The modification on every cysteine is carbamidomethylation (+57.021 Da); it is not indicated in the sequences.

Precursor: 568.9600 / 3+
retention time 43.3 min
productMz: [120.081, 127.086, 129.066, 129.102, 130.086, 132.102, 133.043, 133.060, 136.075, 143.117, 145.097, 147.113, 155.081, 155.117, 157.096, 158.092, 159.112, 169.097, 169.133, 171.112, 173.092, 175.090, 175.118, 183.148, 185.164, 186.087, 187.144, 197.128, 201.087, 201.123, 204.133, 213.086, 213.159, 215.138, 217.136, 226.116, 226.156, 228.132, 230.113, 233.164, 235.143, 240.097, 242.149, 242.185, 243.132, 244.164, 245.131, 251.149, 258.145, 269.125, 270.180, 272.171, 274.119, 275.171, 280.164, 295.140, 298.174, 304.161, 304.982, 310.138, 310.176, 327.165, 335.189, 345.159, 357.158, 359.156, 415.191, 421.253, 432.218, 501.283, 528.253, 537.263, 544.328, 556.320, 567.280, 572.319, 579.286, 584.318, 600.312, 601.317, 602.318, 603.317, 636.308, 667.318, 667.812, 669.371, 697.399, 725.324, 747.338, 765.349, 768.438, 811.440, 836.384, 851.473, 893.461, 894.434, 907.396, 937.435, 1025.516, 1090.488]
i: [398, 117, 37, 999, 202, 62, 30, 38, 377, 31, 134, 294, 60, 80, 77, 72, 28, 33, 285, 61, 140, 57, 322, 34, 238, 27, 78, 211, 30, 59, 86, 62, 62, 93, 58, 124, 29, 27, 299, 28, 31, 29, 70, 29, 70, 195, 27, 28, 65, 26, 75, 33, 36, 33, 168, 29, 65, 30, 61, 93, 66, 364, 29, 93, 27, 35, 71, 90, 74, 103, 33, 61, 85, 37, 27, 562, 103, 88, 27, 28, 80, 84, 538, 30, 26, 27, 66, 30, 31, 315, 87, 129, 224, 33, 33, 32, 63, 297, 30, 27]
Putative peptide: KVAAMAPVTAEGFQER, probability 0.99
Elemental formula: C74H121N21O23S | Theoretical neutral mass: 1703.8665 Da | Error: -4.9 ppm | Share of listed intensity explained: 36% | Bonds covered: 11 of 15 | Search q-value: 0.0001 | Neutral mass: 1703.858 Da
Peak identities: 120.081 (imm. F) | 158.092 (y1-NH3) | 175.118 (y1) | 242.149 (internal-VAA) | 251.149 (b5++) | 274.119 (internal-AAM) | 280.164 (internal-PVT-H2O) | 298.174 (internal-PVT) | 304.161 (y2) | 335.189 (b7++) | 345.159 (internal-AAMA) | 359.156 (internal-TAEG) | 415.191 (y3-NH3) | 432.218 (y3) | 501.283 (b5) | 544.328 (a6) | 567.280 (y10++) | 572.319 (b6) | 579.286 (y4) | 636.308 (y5) | 669.371 (b7) | 747.338 (y6-H2O) | 765.349 (y6) | 768.438 (b8) | 836.384 (y7) | 851.473 (b9-H2O) | 937.435 (y8)

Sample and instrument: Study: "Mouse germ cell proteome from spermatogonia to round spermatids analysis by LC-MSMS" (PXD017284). Species: Mus musculus. The sample: material: male germ cells; fraction: fraction 3. Proteolysis: trypsin. Instrument: Q Exactive HF; fragmentation: HCD.